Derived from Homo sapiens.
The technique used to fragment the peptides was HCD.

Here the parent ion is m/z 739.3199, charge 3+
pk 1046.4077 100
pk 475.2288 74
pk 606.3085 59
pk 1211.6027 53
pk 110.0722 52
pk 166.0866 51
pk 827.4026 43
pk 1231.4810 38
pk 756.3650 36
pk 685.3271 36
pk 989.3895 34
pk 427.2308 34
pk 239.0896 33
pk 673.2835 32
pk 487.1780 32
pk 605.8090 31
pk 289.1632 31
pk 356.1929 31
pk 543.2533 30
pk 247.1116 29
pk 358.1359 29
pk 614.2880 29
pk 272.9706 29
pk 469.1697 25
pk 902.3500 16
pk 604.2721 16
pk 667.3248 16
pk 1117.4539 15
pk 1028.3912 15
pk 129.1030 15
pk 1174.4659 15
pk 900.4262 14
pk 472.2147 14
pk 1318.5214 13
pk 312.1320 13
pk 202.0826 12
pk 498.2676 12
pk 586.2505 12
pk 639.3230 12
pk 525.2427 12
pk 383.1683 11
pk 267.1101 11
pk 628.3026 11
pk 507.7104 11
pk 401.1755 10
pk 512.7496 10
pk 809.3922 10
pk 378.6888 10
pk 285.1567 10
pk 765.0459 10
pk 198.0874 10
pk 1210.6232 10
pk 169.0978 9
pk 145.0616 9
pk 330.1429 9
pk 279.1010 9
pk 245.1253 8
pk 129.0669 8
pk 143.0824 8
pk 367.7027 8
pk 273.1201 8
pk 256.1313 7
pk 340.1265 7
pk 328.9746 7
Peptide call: GGGSAAAAAAAAASGGAGSDNSVEHSD
Probability: 0.99
Molecular formula: C85H134N30O40; Error: +0.2 ppm; Intensity explained: 55%; Bonds covered: 19 of 26; From protein: Pre-B-cell leukemia transcription factor 1 (PBX1, P40424); Species: Homo sapiens; Neutral mass: 2214.938 Da
Fragment ions:
358.1359 → y3
487.1780 → y4
586.2505 → y5
673.2835 → y6
902.3500 → y8
989.3895 → y9
1046.4077 → y10
1117.4539 → y11
1174.4659 → y12
1231.4810 → y13
1318.5214 → y14
330.1429 → b5
401.1755 → b6
472.2147 → b7
543.2533 → b8
614.2880 → b9
685.3271 → b10
756.3650 → b11
827.4026 → b12
340.1265 → y3-H2O
469.1697 → y4-H2O
1028.3912 → y10-H2O
312.1320 → b5-H2O
383.1683 → b6-H2O
525.2427 → b8-H2O
667.3248 → b10-H2O
809.3922 → b12-H2O
129.0669 → int(GA)
143.0824 → int(AA)
145.0616 → int(GS)
202.0826 → int(NS)
267.1101 → int(EH)
273.1201 → int(GGSA)
285.1567 → int(AAAA)
110.0722 → H immonium